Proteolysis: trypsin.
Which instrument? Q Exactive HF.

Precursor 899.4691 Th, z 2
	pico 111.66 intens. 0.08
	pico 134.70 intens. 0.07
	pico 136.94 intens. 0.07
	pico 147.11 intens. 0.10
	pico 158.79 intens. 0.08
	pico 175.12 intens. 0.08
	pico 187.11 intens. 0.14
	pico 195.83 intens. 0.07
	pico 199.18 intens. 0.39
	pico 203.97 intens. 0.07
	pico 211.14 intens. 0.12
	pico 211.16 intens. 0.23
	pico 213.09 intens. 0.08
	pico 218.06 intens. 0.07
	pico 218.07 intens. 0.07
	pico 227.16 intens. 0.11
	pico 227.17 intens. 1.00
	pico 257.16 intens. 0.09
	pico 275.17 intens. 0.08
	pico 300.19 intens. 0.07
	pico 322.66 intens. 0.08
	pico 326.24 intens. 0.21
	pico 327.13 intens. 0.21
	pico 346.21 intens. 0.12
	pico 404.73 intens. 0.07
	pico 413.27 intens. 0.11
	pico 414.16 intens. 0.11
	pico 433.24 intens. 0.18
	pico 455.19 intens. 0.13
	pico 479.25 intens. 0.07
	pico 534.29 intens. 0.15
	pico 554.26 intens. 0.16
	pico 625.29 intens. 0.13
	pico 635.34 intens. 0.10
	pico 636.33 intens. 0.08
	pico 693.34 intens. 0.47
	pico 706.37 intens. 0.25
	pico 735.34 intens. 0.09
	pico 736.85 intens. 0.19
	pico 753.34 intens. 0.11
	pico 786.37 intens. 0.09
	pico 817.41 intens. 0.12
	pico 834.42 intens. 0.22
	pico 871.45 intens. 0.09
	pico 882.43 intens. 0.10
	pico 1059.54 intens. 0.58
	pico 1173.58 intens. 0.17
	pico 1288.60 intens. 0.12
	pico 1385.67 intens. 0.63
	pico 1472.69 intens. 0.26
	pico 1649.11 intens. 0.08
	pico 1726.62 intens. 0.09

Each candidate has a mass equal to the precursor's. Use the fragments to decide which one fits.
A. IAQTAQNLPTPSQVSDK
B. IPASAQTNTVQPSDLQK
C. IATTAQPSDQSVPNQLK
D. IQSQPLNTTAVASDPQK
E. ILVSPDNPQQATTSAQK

Answer: E, ILVSPDNPQQATTSAQK. b and y ions with a match: 1 for A, 3 for B, 2 for C, 2 for D and 18 for E.

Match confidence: 99%
Fragment ions:
147.11,y1
275.17,y2
346.21,y3
433.24,y4
534.29,y5
635.34,y6
706.37,y7
834.42,y8
1059.54,y10
1173.58,y11
1288.60,y12
1385.67,y13
693.34,y13²⁺
1472.69,y14
736.85,y14²⁺
227.17,b2
326.24,b3
413.27,b4
257.16,y2-H2O
817.41,y8-NH3
199.18,a2
187.11,internal VS
213.09,internal PD
300.19,internal LVS
327.13,internal PDN
414.16,internal SPDN
455.19,internal DNPQ